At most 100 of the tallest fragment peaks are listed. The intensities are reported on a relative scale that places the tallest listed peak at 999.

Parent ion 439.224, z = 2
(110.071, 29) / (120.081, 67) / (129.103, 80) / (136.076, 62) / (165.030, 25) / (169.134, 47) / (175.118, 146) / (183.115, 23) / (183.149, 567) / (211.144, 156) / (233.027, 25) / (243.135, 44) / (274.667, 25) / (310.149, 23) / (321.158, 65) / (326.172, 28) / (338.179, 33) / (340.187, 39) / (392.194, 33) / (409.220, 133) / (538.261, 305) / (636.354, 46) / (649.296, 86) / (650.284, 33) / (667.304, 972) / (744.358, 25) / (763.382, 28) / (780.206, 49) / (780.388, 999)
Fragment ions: y1 = 175.118 | y2 = 338.179 | y3 = 409.220 | y4 = 538.261 | y5 = 667.304 | y6 = 780.388 | b2 = 211.144 | b3 = 340.187 | y2-NH3 = 321.158 | y3-NH3 = 392.194 | y5-H2O = 649.296 | y5-NH3 = 650.284 | a2 = 183.149 | int. LE = 243.135 | imm(Y) = 136.076
Rank 1: PLEEAYR (99%)
Modifications: none
Chemical formula: C39H60N10O13
Cleavages seen: 6 of 6
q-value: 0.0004
From protein: EH domain-containing protein 4 (Ehd4, Q9EQP2)
Species: Mus musculus
Cleavage: one end was not made by the enzyme
Order taken from the database: none

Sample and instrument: The sample derives from Mus musculus. The digestion used trypsin. Setup: Orbitrap Exploris 480, HCD.